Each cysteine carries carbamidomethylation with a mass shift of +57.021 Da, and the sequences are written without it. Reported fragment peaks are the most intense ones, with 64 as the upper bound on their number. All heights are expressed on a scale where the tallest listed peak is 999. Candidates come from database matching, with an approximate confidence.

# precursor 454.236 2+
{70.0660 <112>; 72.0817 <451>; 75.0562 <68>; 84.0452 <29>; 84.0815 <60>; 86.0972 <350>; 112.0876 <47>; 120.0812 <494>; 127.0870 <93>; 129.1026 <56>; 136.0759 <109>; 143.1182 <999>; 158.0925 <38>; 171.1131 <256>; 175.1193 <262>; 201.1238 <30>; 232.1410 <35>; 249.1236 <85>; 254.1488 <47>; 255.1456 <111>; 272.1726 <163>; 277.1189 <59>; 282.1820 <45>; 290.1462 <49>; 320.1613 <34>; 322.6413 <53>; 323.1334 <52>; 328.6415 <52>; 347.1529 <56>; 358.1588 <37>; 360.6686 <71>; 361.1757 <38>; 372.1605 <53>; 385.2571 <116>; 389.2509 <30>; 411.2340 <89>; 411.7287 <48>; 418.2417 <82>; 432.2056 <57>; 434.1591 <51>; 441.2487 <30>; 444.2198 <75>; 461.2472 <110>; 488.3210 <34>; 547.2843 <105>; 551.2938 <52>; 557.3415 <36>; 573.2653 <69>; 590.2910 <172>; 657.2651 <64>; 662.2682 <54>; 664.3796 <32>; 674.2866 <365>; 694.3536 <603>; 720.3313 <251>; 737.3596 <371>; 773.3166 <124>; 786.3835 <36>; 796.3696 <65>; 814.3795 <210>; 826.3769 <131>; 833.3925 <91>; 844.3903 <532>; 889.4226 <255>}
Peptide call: GIFEK(carb)DR (90%)
PTMs: carbamylation on K5; Elemental formula: C39H62N12O13; Calculated monoisotopic mass: 906.4559 Da; Intensity explained: 43%; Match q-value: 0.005; Order not fixed by the main ion series: G1-I2
Peaks accounted for: 175.1193 y1 +R, 290.1462 y2 +D, 461.2472 y3 +K(carb), 590.2910 y4 +E, 737.3596 y5 +F, 171.1131 b2 +GI, 158.0925 y1-NH3, 444.2198 y3-NH3, 573.2653 y4-NH3, 720.3313 y5-NH3, 360.6686 y5-NH3(2+), 143.1182 a2, 249.1236 int FE-CO, 277.1189 int FE, 84.0452 imm(E-H2O), 86.0972 imm(L/I), 112.0876 imm(R-NH3), 120.0812 imm(F)

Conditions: The sample originates from Pseudomonas aeruginosa BWHPSA046. The enzyme used for digestion was trypsin. Spectra were acquired on Q Exactive Plus. The peak lists were processed by MaxQuant, which moves fragments of known charge to their 1+ m/z.